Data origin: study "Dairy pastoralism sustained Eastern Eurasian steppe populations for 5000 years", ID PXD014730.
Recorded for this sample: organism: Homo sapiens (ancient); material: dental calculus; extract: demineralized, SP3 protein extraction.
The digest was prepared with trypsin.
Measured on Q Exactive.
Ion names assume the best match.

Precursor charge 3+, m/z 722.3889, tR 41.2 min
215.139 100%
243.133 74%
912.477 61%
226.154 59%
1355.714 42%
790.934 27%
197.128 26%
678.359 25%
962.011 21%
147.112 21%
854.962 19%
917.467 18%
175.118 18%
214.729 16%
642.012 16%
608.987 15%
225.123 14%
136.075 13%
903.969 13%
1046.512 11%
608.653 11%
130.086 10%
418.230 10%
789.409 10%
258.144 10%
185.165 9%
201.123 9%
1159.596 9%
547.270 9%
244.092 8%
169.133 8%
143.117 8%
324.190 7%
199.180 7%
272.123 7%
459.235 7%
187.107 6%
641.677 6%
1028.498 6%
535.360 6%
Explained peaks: 147.112: y1; 418.230: y4; 547.270: y5; 789.409: y7; 917.467: y9; 459.235: y9++; 1046.512: y10; 1159.596: y11; 1355.714: y13; 678.359: y13++; 790.934: y15++; 854.962: y17++; 912.477: y18++; 608.653: y18+++; 962.011: y19++; 641.677: y19+++; 243.133: b2; 130.086: y1-NH3; 258.144: y2-H2O; 1028.498: y10-H2O; 903.969: y18-NH3++; 225.123: b2-H2O; 324.190: b3-H2O; 215.139: a2; 169.133: int. PV-CO; 197.128: int. PV; 226.154: int. PK; 244.092: int. DGA; 272.123: int. VDG; 535.360: int. PKPVL; 608.987: y18+++ M+1
First choice: ELVDGAPKPVLEGANKEAAEK - firm, 99%
Modified residues: none
Calculated monoisotopic mass: 2164.1376 Da
Mass error: +3.4 ppm
Share of listed intensity explained: 87%
Cleavages seen: 12 of 20
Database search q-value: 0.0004
Order not shown by the fragments: E1-L2, G5-A6, P7-K8, P9-V10, G13-A14, N15-K16, A18-E20